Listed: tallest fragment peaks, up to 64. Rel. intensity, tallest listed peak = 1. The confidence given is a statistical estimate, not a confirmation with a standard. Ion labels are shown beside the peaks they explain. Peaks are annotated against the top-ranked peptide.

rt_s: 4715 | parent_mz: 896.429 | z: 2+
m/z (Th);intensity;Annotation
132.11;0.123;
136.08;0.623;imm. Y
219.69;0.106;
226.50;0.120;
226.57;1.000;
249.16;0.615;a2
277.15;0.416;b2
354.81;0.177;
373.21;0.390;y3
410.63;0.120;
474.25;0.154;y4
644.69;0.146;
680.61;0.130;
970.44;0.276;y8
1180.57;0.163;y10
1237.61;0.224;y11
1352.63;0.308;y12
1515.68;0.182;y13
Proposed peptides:
1. IYYDGPLGFEYTPEK, probability 0.99
Modified residues: none | Monoisotopic mass: 1790.8403 Da | Explained intensity: 64%

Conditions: Sample details: organism: Fervidobacterium sp; strain: DSM 21710; genome: CP126500. Protease: trypsin. The mass spectrometer was Orbitrap Exploris 480.